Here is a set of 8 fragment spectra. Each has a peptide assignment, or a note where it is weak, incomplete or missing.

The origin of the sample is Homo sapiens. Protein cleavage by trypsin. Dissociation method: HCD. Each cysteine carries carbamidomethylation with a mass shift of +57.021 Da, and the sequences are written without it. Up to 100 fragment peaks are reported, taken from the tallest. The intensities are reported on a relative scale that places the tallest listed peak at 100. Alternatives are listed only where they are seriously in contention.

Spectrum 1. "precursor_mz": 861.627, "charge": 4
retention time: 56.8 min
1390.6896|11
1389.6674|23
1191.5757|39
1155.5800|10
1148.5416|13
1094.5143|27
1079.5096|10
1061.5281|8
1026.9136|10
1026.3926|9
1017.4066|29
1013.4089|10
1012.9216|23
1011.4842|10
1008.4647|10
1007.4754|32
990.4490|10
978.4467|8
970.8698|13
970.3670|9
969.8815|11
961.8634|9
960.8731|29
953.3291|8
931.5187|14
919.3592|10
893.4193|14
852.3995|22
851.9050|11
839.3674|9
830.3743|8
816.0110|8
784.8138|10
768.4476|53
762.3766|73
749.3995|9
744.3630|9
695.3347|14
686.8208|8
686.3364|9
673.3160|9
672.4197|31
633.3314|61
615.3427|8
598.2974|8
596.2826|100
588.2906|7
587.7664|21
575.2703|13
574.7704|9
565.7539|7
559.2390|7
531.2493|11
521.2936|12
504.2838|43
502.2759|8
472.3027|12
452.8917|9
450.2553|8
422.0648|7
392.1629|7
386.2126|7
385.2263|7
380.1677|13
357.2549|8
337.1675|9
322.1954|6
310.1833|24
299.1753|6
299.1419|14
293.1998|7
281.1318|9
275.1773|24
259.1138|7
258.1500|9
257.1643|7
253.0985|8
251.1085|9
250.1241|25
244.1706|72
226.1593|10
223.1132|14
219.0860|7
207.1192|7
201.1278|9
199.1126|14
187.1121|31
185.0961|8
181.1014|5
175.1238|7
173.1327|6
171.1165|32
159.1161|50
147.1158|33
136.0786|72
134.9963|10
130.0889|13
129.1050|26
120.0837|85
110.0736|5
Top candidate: (+42.01)-YSFLHDSQTSFCFSDSIPTSSNMEETQQK
P(correct): 60%
Neutral mass: 3442.479 Da
Ions assigned: 110.0736 is H immonium | 120.0837 is F immonium | 136.0786 is Y immonium | 504.2838 is y4 | 633.3314 is y5 | 744.3630 is y6-H2O | 762.3766 is y6 | 839.3674 is y15-NH3++ | 893.4193 is y7

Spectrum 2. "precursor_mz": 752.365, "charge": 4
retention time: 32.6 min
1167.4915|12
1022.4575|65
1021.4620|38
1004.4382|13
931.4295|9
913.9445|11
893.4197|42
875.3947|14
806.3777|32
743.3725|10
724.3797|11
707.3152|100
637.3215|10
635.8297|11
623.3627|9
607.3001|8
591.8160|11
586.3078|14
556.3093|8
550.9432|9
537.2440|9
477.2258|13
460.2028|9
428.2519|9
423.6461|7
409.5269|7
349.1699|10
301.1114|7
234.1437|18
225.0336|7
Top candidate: EAKVQWKVDN(+0.98)ALQSGNSQESVTEQDSK
P(correct): 25%
Other contenders: EAKVQWKVDNALQSGNSQESVTEQDSK at M+1, probability 25%; EAKVQWKVDNALQSGN(+0.98)SQESVTEQDSK, probability 15%; EAKVQWKVDNALQ(+0.98)SGNSQESVTEQDSK, probability 10%
Neutral mass: 3005.431 Da
Ions assigned for the first candidate: 234.1437 is y2 | 349.1699 is y3 | 428.2519 is b4 | 460.2028 is y4-NH3 | 477.2258 is y4 | 556.3093 is b5 | 635.8297 is b11++ | 707.3152 is y6 | 724.3797 is b6-H2O | 806.3777 is y7 | 875.3947 is y8-H2O | 893.4197 is y8 | 1004.4382 is y9-H2O | 1022.4575 is y9

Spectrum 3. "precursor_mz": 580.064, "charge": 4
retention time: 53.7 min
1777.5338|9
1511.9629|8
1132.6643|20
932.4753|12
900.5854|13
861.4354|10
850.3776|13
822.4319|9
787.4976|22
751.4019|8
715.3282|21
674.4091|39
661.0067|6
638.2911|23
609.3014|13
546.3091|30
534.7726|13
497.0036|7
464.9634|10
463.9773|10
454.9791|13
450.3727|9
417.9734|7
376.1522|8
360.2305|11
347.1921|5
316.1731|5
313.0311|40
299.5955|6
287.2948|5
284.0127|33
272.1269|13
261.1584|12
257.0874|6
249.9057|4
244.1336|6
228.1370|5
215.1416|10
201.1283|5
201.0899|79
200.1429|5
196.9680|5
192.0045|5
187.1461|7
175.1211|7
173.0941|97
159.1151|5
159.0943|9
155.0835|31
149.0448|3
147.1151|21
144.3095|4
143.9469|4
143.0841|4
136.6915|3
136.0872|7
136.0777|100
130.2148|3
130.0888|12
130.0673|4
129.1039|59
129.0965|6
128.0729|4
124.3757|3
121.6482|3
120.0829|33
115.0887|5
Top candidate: AEAAGHRDTLYTMLIKWVNK
P(correct): 90%
Calculated mass: 2316.2049 Da
Protein match: Tumor necrosis factor receptor superfamily member 10B (TNFRSF10B, O14763)
Neutral mass: 2316.227 Da
Ions assigned: 115.0887 is int(AA-CO) | 129.1039 is y1-H2O | 130.0888 is y1-NH3 | 136.0777 is Y immonium | 143.0841 is int(AA) | 147.1151 is y1 | 159.0943 is W immonium | 173.0941 is a2 | 187.1461 is int(TL-CO) | 201.0899 is b2 | 215.1416 is int(TL) | 244.1336 is a3 | 261.1584 is y2 | 272.1269 is b3 | 360.2305 is y3 | 546.3091 is y4 | 674.4091 is y5 | 787.4976 is y6 | 822.4319 is b15++ | 900.5854 is y7 | 1132.6643 is y9

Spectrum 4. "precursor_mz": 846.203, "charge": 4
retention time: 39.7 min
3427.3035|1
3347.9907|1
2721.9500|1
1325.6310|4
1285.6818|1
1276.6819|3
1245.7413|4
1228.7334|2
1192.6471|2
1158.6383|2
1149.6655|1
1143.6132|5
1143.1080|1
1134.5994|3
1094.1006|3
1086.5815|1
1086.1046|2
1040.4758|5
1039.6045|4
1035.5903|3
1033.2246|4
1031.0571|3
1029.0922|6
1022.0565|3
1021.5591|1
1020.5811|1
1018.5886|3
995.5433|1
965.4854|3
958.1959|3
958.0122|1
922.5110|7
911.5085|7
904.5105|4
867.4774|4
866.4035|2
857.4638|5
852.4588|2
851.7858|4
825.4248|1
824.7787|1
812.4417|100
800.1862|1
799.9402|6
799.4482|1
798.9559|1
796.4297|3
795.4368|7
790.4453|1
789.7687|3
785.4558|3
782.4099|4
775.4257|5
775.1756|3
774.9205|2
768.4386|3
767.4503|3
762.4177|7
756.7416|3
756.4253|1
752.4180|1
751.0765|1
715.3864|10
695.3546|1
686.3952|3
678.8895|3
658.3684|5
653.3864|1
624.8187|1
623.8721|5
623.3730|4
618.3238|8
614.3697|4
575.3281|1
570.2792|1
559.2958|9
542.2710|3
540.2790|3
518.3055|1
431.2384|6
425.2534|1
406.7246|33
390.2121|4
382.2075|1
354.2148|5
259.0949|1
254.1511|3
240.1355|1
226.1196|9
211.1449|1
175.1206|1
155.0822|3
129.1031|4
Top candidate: ADVPQKADLEEEPLLHNSKLDKVPGVQGQAR
P(correct): 90%
Calculated mass: 3380.7688 Da
Protein match: Coiled-coil domain-containing protein 74B (CCDC74B, Q96LY2)
Neutral mass: 3380.783 Da
Ions assigned: 155.0822 is int(PG) | 175.1206 is y1 | 211.1449 is int(PL) | 226.1196 is int(PQ) | 254.1511 is int(VPG) | 259.0949 is int(EE) | 354.2148 is int(PQK) | 382.2075 is int(PGVQ) | 406.7246 is y8++ | 425.2534 is int(PQKA) | 431.2384 is y4 | 540.2790 is int(PQKAD) | 542.2710 is y5-NH3 | 559.2958 is y5 | 658.3684 is y6 | 686.3952 is y19+++ | 715.3864 is y7 | 774.9205 is y28++++ | 775.1756 is y28++++ isotope | 775.4257 is y28++++ 2nd isotope | 790.4453 is y15-NH3++ | 798.9559 is y15++ | 812.4417 is y8 | 825.4248 is b8 | 857.4638 is b23+++ | 867.4774 is y16++ | 911.5085 is y9 | 1020.5811 is y19-NH3++ | 1029.0922 is y19++ | 1039.6045 is y10 | 1276.6819 is b23-H2O++ | 1285.6818 is b23++ | 1325.6310 is b12

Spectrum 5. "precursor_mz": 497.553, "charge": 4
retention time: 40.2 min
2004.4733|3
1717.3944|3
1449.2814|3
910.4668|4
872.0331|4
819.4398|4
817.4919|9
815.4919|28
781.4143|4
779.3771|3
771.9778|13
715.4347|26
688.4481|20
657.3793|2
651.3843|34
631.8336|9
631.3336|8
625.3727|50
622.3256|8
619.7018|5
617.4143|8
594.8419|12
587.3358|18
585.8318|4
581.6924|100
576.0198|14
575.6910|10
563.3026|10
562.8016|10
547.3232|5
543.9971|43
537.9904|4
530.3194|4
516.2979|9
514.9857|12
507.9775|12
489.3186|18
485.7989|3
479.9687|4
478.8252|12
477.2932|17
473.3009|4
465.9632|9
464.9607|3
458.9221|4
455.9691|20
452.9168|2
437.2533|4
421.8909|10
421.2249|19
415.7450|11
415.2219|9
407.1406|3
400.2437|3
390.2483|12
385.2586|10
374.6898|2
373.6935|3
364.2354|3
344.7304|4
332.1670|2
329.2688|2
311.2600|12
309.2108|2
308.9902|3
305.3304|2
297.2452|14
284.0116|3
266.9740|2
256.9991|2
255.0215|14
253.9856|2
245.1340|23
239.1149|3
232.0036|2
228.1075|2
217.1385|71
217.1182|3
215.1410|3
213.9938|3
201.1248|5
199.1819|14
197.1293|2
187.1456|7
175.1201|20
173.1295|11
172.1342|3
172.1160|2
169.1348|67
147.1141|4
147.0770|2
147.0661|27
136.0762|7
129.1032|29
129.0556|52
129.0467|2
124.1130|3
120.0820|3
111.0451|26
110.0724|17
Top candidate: LMLSLKLENKEAKVSKR
P(correct): 99%
Calculated mass: 1986.1660 Da
Protein match: T-cell surface glycoprotein CD4 (CD4, P01730)
Neutral mass: 1986.183 Da
Ions assigned: 173.1295 is int(LS-CO) | 175.1201 is y1 | 201.1248 is int(LS) | 217.1385 is a2 | 245.1340 is b2 | 309.2108 is y5++ | 332.1670 is int(MLS) | 344.7304 is y6++ | 390.2483 is y3 | 400.2437 is y7-H2O++ | 473.3009 is y8++ | 477.2932 is y12+++ | 489.3186 is y4 | 514.9857 is y13+++ | 530.3194 is y9++ | 543.9971 is y14+++ | 581.6924 is y15+++ | 585.8318 is y10-H2O++ | 594.8419 is y10++ | 617.4143 is y5 | 625.3727 is y16+++ | 651.3843 is y11++ | 688.4481 is y6 | 715.4347 is y12++ | 771.9778 is y13++ | 815.4919 is y14++ | 817.4919 is y7 | 872.0331 is y15++

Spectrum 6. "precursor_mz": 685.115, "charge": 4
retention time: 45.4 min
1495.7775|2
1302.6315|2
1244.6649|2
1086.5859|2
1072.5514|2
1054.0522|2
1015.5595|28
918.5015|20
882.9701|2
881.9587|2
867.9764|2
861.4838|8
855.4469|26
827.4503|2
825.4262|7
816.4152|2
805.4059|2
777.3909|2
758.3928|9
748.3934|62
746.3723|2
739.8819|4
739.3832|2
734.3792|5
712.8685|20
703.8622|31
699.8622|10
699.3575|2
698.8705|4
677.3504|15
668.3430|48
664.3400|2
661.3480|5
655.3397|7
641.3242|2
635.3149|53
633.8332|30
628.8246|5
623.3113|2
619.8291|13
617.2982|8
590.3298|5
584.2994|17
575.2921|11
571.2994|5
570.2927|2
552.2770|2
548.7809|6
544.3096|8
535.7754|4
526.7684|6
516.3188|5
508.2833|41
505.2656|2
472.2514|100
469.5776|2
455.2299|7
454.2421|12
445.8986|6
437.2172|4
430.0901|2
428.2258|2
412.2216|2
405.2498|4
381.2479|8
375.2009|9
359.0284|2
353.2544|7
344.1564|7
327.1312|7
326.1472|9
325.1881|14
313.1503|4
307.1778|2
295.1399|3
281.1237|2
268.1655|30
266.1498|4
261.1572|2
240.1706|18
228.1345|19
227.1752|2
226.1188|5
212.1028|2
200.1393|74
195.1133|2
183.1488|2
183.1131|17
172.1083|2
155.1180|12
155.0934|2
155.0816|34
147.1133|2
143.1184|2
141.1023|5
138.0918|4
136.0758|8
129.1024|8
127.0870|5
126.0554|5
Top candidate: NLPPPLGGAAGHPGSAVSAAPGILYPGGNK
P(correct): 90%
Calculated mass: 2736.4347 Da
Protein match: Dickkopf-related protein 1 (DKK1, O94907)
Neutral mass: 2736.431 Da
Ions assigned: 127.0870 is int(PG-CO) | 129.1024 is y1-H2O | 136.0758 is Y immonium | 147.1133 is y1 | 155.0816 is int(PG) | 195.1133 is int(PP) | 200.1393 is a2 | 212.1028 is int(PGG) | 226.1188 is int(APG) | 227.1752 is int(IL) | 228.1345 is b2 | 261.1572 is y2 | 268.1655 is int(PLG) | 307.1778 is b3-H2O | 313.1503 is int(PGSA) | 325.1881 is b3 | 326.1472 is int(PGGN) | 375.2009 is y4 | 381.2479 is int(PGIL) | 405.2498 is int(LPPP) | 412.2216 is int(PGSAV) | 455.2299 is y5-NH3 | 472.2514 is y5 | 508.2833 is y10++ | 544.3096 is int(PGILY) | 635.3149 is y6 | 748.3934 is y7 | 861.4838 is y8 | 918.5015 is y9 | 1015.5595 is y10 | 1086.5859 is y11 | 1244.6649 is y13

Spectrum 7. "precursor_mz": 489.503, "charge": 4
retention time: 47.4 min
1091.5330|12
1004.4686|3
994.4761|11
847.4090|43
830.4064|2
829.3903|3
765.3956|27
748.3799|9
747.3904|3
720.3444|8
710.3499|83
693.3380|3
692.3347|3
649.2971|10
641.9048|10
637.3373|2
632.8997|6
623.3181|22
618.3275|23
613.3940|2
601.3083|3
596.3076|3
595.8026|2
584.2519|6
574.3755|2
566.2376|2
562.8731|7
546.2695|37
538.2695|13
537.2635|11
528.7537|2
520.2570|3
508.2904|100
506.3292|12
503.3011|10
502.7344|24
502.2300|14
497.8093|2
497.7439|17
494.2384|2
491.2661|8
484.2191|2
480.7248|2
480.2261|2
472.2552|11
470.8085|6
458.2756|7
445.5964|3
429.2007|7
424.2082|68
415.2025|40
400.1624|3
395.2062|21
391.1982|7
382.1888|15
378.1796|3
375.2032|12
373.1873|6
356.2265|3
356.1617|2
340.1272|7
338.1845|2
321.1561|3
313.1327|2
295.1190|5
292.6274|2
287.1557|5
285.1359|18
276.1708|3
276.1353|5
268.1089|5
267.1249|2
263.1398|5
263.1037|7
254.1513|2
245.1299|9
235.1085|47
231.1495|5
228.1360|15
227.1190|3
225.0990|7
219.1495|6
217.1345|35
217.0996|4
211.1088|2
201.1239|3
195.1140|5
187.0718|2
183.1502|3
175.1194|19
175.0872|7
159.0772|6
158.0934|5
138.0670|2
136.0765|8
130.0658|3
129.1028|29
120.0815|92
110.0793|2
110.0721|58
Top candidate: DFKVQFVPFHSDLGYR
P(correct): 99%
Calculated mass: 1953.9737 Da
Protein match: Lysophosphatidylserine lipase ABHD12 (ABHD12, Q8N2K0)
Neutral mass: 1953.983 Da
Ions assigned: 110.0721 is H immonium | 120.0815 is F immonium | 136.0765 is Y immonium | 158.0934 is y1-NH3 | 175.1194 is y1 | 217.1345 is int(PF-CO) | 225.0990 is int(HS) | 228.1360 is int(VQ) | 235.1085 is a2 | 245.1299 is int(PF) | 263.1037 is b2 | 276.1353 is int(QF) | 276.1708 is int(FK) | 285.1359 is int(FH) | 321.1561 is y2-NH3 | 338.1845 is y2 | 340.1272 is int(HSD) | 373.1873 is b3-H2O | 375.2032 is int(VQF) | 378.1796 is y3-NH3 | 382.1888 is int(PFH) | 391.1982 is b3 | 395.2062 is y3 | 415.2025 is y7-H2O++ | 424.2082 is y7++ | 472.2552 is b4-H2O | 491.2661 is y4-NH3 | 497.7439 is y8++ | 503.3011 is int(FKVQ) | 508.2904 is y4 | 537.2635 is y9-H2O++ | 546.2695 is y9++ | 584.2519 is int(PFHSD) | 595.8026 is y10++ | 596.3076 is y10++ isotope | 618.3275 is b5 | 623.3181 is y5 | 692.3347 is y6-H2O | 710.3499 is y6 | 747.3904 is b6-H2O | 765.3956 is b6 | 847.4090 is y7 | 994.4761 is y8 | 1091.5330 is y9

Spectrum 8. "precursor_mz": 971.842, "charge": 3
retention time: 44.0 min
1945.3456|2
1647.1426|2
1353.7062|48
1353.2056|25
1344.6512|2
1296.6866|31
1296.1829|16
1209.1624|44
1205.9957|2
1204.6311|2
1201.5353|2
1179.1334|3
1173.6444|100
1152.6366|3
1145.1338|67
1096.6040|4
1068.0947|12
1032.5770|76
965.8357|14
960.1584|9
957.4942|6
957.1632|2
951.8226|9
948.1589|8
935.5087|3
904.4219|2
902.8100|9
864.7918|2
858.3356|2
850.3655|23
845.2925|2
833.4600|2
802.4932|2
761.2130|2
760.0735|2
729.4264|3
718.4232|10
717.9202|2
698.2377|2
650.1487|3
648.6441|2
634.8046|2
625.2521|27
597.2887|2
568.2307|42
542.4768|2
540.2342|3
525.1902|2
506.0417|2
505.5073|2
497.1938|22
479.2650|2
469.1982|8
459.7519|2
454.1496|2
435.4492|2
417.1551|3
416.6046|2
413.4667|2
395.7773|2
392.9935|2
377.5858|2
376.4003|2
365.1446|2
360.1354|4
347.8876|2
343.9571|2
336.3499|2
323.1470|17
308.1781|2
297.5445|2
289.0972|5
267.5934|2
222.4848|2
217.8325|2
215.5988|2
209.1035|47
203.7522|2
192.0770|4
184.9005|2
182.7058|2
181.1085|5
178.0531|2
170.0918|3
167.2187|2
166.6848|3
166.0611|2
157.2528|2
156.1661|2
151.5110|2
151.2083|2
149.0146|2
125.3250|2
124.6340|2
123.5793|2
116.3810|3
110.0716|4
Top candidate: (+43.01)-AHNMAGPGAPVTTTEPVTVQEILQRPR
P(correct): 90%
Calculated mass: 2912.4927 Da
Protein match: Myosin-binding protein C, cardiac-type (MYBPC3, Q14896)
Neutral mass: 2912.504 Da
Ions assigned: 110.0716 is H immonium | 469.1982 is a4 | 497.1938 is b4 | 540.2342 is a5 | 568.2307 is b5 | 625.2521 is b6 | 718.4232 is y12++ | 850.3655 is b9 | 965.8357 is parent-H2O+++ | 1032.5770 is y18++ | 1068.0947 is y19++ | 1096.6040 is y20++ | 1145.1338 is y21++ | 1173.6444 is y22++ | 1209.1624 is y23++